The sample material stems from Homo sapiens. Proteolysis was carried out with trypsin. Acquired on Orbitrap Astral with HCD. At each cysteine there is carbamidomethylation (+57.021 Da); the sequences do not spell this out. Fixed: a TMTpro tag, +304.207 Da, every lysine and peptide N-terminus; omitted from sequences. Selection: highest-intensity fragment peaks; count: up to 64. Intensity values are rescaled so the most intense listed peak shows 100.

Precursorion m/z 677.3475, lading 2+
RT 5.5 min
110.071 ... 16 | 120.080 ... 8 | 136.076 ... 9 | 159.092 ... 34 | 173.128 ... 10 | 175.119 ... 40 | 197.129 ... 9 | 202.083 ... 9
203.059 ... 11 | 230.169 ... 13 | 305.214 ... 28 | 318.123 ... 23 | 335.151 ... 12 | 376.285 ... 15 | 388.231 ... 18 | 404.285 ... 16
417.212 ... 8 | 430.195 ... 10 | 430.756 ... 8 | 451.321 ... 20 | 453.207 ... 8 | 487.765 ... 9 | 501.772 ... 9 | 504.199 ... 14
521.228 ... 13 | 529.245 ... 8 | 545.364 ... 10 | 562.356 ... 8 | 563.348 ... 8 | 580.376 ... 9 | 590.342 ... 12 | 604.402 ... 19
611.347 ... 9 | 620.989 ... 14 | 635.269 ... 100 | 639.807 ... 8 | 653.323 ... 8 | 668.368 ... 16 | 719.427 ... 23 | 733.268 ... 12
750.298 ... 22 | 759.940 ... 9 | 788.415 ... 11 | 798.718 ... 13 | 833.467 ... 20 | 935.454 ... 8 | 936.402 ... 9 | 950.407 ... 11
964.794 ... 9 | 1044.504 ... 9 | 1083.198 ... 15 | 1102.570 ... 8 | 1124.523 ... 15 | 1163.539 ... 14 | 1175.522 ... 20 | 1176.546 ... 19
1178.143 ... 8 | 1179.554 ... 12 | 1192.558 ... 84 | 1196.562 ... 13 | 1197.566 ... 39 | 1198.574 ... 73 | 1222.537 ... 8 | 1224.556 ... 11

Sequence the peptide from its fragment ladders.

For precursor m/z 677.3475 and charge 2+: neutral mass 1352.680 Da.

y ladder, read from the C-terminal end, beginning with water plus a proton (19.018):
y1 175.119: +156.101 = R
y2 335.151: +160.032 = C(+57.02)
y3 521.228: +186.077 = W
y4 635.269: +114.041 = N
y5 750.298: +115.029 = D
y7 950.407: +200.109 = possibly L/I + S, or T + V
MH+ minus the last y ion: 403.28 = V with the terminal +304.21

The b-ion series, read from the N-terminus, with a start of 1.007 (one proton):
b1 404.285: +403.278 = V with the terminal +304.21
b3 604.402: +200.117 = possibly L/I + S, or T + V
b4 719.427: +115.025 = D
b5 833.467: +114.040 = N
Whole peptide (MH+, less water) minus the last b ion: 502.21 = an unassigned stretch

Result: V(200.117 Da)DNWCR, incomplete where a mass is shown.

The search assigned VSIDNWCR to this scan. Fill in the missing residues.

The gap of 200.117 is SI, calculated 200.116.
Calculated mass 1352.683 Da; observed 1352.680 Da.

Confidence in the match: 99%
What each peak is: 635.269 (y(4)), 175.119 (y(1)), 159.092 (W immonium), 305.214 (cleaved tag), 719.427 (b(4)), 318.123 (y(2)-NH3), 750.298 (y(5)), 833.467 (b(5)), 604.402 (b(3)), 404.285 (b(1)), 376.285 (a(1)), 504.199 (y(3)-NH3), 521.228 (y(3)), 733.268 (y(5)-NH3), 335.151 (y(2)), 950.407 (y(7)), 430.195 (internal SIDN), 529.245 (internal IDNW)